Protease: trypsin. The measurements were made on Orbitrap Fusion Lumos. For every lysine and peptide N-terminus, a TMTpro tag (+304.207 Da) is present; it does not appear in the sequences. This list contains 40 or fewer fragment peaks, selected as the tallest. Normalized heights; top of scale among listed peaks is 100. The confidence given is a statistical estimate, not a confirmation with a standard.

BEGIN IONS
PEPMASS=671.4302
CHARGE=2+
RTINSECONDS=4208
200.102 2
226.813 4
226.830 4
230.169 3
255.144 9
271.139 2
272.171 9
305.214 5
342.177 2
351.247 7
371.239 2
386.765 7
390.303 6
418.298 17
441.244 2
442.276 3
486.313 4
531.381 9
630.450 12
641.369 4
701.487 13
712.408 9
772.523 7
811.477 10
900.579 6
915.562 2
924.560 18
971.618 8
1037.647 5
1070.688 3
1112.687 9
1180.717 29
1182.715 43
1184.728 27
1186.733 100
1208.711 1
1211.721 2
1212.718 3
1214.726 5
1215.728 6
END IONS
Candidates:
#1 LLVAAQAVPR | confident
PTMs: only the fixed ones
Formula: C55[13C]7H109N15[15N]2O15
Intensity explained: 37%
Bonds covered: 8 of 9
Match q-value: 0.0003
Neutral mass: 1340.846 Da
Ions assigned: 255.14 is y2-NH3, 271.14 is int(AAQ), 272.17 is y2, 305.21 is tag ion, 342.18 is int(AAQA), 371.24 is y3, 390.30 is a1, 418.30 is b1, 442.28 is y4, 531.38 is b2, 630.45 is b3, 641.37 is y6, 701.49 is b4, 712.41 is y7, 772.52 is b5, 811.48 is y8, 900.58 is b6, 924.56 is y9, 971.62 is b7, 1070.69 is b8